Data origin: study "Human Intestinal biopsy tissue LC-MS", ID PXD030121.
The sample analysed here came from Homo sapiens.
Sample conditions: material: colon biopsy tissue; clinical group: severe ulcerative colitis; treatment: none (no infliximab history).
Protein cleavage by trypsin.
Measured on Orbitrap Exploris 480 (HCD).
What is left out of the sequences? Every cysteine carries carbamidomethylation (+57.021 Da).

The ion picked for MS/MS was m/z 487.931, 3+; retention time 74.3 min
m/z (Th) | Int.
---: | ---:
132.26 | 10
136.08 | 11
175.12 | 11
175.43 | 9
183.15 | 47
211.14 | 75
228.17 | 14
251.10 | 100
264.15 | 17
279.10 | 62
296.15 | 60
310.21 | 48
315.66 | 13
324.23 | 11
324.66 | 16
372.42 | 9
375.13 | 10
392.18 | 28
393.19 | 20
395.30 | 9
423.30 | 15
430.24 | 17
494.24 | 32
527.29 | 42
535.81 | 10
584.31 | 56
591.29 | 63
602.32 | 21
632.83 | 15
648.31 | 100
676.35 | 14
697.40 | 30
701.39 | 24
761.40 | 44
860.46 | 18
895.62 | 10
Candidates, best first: {"DYLPLVLGPTAM[Oxidation]R": 0.99}
PTMs: oxidation on M12; Calculated mass: 1460.7697 Da; Bonds covered: 9 of 12; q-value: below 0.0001; Organism: Homo sapiens; Precursor neutral mass: 1460.771 Da; Order not shown by the fragments: D1-Y2, P4-L5, A11-M12
Interpreted peaks: 136.08 imm Y, 175.12 y1, 183.15 int. LP-CO, 211.14 int. LP, 251.10 a2, 264.15 y5-CH4SO²⁺, 279.10 b2, 296.15 y5²⁺, 310.21 int. PLV, 315.66 y6-H2O²⁺, 324.23 int. LPL, 324.66 y6²⁺, 392.18 b3, 393.19 y3, 423.30 int. LPLV, 494.24 y4, 527.29 y10-NH3²⁺, 535.81 y10²⁺, 584.31 b5-H2O, 591.29 y5, 602.32 b5, 648.31 y6, 697.40 y7-CH4SO, 701.39 b6, 761.40 y7, 860.46 y8